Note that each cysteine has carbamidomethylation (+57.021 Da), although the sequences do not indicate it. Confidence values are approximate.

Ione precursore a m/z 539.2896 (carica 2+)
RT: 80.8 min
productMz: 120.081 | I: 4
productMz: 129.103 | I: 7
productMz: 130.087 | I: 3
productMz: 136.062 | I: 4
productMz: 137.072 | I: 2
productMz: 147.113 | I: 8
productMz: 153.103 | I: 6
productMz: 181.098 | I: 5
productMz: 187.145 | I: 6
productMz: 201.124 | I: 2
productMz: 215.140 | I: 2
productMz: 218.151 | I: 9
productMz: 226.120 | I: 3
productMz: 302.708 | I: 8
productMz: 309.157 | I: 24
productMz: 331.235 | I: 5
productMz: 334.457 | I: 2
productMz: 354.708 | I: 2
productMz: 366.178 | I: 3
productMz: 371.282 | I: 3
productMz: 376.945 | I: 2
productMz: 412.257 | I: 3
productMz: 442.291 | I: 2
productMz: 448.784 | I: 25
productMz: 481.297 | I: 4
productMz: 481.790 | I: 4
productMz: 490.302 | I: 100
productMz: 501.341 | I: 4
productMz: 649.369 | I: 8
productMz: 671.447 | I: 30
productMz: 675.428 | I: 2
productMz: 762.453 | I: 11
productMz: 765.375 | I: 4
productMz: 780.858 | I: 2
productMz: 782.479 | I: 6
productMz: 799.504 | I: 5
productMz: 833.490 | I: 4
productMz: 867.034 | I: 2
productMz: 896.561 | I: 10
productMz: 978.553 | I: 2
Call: T(+79.97)PQGIGLLAK
Est. probability: 0.99
Lower-ranked matches: none close
Theoretical neutral mass: 1076.5631 Da; Precursor error: +1.4 ppm; Matched intensity: 80%; Bonds covered: 7 of 9; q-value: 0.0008; Species: Homo sapiens
Identified fragments: {"147.113": "y1", "218.151": "y2", "331.235": "y3", "501.341": "y5", "671.447": "y7", "799.504": "y8", "896.561": "y9", "448.784": "y9++", "129.103": "y1-H2O", "130.087": "y1-NH3", "201.124": "y2-NH3", "782.479": "y8-NH3", "181.098": "b2-H3PO4", "309.157": "b3-H3PO4", "366.178": "b4-H3PO4", "649.369": "b7-H3PO4", "762.453": "b8-H3PO4", "833.490": "b9-H3PO4", "490.302": "precursor-H3PO4++", "226.120": "internal-PQ"}

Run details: The sample was sourced from Homo sapiens. Experimental condition: material: brain tissue, perirhinal cortex; clinical group: Alzheimer's disease (Braak stage III-IV); extract: Fe(III)-IMAC phosphopeptide enrichment. Cleavage enzyme: trypsin. Data were collected with HCD fragmentation on Q Exactive HF.